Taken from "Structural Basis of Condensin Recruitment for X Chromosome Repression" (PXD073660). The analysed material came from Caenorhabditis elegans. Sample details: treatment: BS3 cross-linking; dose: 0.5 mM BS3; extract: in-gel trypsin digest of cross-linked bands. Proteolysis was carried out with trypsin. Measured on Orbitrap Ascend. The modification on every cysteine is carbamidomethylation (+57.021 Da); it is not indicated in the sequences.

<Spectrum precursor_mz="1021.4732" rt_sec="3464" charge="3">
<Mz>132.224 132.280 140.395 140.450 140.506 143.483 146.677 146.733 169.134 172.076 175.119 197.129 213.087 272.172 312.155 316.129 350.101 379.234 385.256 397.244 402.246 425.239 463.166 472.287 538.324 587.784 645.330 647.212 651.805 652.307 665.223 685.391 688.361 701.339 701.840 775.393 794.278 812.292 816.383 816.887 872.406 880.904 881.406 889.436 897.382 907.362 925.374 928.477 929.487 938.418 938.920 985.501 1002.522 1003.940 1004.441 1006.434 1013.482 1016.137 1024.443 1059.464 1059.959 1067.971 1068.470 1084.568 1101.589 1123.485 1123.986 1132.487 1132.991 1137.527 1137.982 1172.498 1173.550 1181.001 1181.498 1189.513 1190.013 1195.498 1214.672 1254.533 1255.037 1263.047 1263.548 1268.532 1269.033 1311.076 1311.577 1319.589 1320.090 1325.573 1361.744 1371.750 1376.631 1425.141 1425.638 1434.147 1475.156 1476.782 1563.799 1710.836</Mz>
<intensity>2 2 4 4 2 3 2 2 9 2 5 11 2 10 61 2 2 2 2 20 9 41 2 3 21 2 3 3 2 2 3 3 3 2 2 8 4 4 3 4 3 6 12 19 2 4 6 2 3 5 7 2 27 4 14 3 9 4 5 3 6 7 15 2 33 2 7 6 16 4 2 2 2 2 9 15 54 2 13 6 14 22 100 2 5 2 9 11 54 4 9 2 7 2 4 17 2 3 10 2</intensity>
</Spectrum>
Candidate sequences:
1) (+26)-VADILFNEQMDETEVEERNEQDVQR (prob. 90%)
Mods: an acetaldehyde adduct on the N-terminus; Theoretical neutral mass: 3061.3935 Da; Precursor mass error: +1.4 ppm; Cleavages seen: 17 of 24; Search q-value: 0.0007; Protein: Condensin complex subunit dpy-26 (dpy-26, G5EGE9); Residues whose order the peaks leave open: V1-A2, T13-E14, E17-E20, Q21-D22, V23-Q24
Identified fragments: 169.13 a2, 175.12 y1, 197.13 b2, 312.16 b3, 397.24 a4, 402.25 y3, 425.24 b4, 538.32 b5, 645.33 y5, 651.81 y10 2+, 652.31 y10 2+ 13C, 685.39 b6, 701.34 y11 2+, 701.84 y11 2+ 13C, 816.38 y13 2+, 816.89 y13 2+ 13C, 880.90 y14 2+, 881.41 y14 2+ 13C, 928.48 b8, 929.49 b8 13C, 938.42 y15 2+, 938.92 y15 2+ 13C, 1003.94 y16 2+, 1059.46 y17-NH3 2+, 1059.96 y17-NH3 2+ 13C, 1067.97 y17 2+, 1068.47 y17 2+ 13C, 1123.49 y18-H2O 2+, 1123.99 y18-NH3 2+, 1132.49 y18 2+, 1173.55 y9, 1181.00 y19-NH3 2+, 1189.51 y19 2+, 1254.53 y20-NH3 2+, 1255.04 y20-NH3 2+ 13C, 1263.05 y20 2+, 1311.08 y21-NH3 2+, 1319.59 y21 2+, 1425.14 y23-NH3 2+, 1425.64 y23-NH3 2+ 13C